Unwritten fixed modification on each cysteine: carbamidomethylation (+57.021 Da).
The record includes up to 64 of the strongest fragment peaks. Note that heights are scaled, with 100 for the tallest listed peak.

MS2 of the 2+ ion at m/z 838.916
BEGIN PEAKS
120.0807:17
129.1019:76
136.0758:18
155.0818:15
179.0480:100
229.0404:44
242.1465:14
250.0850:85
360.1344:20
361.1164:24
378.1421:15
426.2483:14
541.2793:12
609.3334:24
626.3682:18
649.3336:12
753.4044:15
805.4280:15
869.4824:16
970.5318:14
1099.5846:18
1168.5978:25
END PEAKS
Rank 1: [Carbamyl]-KVNQIGSVTESLQAC, probability 0.70 / [Carbamyl]-KVNQIGSVTESIQAC, probability 0.05
Observed mass: 1675.817 Da
Assignments, taking the likeliest candidate:
* 179.0480 = y1
* 250.0850 = y2
* 360.1344 = y3-H2O
* 361.1164 = y3-NH3
* 378.1421 = y3
* 541.2793 = b10-H2O++
* 609.3334 = b5-NH3
* 626.3682 = b5
* 869.4824 = b8
* 970.5318 = b9
* 1099.5846 = b10
* 1168.5978 = b11-H2O

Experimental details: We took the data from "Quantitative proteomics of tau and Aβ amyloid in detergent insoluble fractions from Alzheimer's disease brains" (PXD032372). The origin of the sample is Homo sapiens. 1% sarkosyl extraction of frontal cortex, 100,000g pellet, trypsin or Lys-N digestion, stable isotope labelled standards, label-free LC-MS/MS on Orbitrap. The sample: material: frontal cortex; clinical group: Alzheimer's disease. For digestion, Lys-N was used. The measurements used Orbitrap Eclipse as the mass spectrometer and HCD for fragmentation.